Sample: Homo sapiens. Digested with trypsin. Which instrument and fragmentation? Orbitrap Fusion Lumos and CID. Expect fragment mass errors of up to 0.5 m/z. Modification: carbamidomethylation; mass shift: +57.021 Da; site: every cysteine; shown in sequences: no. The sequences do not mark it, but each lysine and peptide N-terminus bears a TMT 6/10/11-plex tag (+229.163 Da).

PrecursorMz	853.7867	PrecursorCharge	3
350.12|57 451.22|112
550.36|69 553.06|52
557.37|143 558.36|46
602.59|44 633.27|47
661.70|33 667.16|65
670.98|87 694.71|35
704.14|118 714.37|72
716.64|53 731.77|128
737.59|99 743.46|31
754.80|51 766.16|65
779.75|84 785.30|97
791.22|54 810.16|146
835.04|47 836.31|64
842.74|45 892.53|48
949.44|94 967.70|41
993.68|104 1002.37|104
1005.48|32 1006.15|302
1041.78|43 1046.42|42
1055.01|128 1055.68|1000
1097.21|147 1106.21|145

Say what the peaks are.
350.12: y3; 451.22: y4; 550.36: y5; 1002.37: y18^2; 557.37: b3; 967.70: b7; 553.06: b8^2; 602.59: b9^2; 667.16: b10^2; 716.64: b11^2; 766.16: b12^2; 670.98: b16^3; 1055.01: b17^2; 704.14: b17^3; 737.59: b18^3; 810.16: b20^3; 949.44: b15^2 or b7-H2O; 558.36: b3+i

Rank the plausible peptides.
1. IVDPSLIHVEVVHDNLVTCGN (99%)